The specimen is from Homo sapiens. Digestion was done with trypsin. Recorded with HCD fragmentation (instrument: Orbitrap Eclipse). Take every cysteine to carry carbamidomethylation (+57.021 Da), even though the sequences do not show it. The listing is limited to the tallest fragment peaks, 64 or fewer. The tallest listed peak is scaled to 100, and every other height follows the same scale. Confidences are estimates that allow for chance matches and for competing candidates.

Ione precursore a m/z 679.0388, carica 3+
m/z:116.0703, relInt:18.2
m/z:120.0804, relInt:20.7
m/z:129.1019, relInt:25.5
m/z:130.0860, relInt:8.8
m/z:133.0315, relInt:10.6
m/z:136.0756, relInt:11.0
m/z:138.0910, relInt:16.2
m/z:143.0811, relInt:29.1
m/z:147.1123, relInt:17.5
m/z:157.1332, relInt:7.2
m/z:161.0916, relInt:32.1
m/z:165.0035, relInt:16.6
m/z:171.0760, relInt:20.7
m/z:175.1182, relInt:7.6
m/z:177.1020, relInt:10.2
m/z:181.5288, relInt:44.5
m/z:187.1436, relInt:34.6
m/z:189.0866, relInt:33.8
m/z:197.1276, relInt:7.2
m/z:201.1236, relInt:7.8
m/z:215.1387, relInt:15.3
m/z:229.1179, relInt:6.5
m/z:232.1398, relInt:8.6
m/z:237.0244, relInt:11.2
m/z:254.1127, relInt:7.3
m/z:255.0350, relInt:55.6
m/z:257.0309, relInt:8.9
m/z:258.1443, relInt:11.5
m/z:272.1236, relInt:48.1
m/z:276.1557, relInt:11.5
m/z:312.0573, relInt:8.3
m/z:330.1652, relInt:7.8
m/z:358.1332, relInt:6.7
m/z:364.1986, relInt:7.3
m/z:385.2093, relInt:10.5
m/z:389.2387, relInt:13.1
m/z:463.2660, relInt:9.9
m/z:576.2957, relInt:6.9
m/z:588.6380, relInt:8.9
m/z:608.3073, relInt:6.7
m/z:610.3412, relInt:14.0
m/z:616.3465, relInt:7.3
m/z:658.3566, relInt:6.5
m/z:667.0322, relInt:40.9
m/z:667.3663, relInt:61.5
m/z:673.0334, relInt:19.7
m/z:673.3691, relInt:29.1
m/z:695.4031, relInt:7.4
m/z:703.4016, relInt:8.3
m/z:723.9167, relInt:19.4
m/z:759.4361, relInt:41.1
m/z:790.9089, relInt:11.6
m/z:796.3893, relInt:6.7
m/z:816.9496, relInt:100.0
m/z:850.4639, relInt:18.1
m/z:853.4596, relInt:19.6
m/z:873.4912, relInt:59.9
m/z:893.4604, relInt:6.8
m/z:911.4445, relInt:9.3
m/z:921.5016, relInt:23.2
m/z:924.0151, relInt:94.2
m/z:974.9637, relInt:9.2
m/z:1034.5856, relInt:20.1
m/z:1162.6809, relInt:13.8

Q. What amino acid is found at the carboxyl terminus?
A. Lysine (K).

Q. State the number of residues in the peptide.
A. It contains 19 residues.

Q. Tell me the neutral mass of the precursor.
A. A neutral mass of 2034.095 Da follows from (m/z − 1.00728) × 3.

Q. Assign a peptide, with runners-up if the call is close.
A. STTLDAGNIKLAFNSLLEK (0.99)

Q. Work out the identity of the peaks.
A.
- 147.1123: y1
- 276.1557: y2
- 389.2387: y3
- 703.4016: y6
- 850.4639: y7
- 921.5016: y8
- 1034.5856: y9
- 1162.6809: y10
- 695.4031: y12++
- 723.9167: y13++
- 759.4361: y14++
- 816.9496: y15++
- 873.4912: y16++
- 924.0151: y17++
- 616.3465: y17+++
- 189.0866: b2
- 129.1019: y1-H2O
- 130.0860: y1-NH3
- 258.1443: y2-H2O
- 171.0760: b2-H2O
- 272.1236: b3-H2O
- 385.2093: b4-H2O
- 161.0916: a2
- 673.0334: parent-H2O+++
- 673.3691: parent-NH3+++
- 187.1436: internal-TL-CO
- 197.1276: internal-TL-H2O
- 201.1236: internal-SL
- 215.1387: internal-TL
- 229.1179: internal-LD
- 330.1652: internal-TLD
- 358.1332: internal-DAGN
- 120.0804: imm. F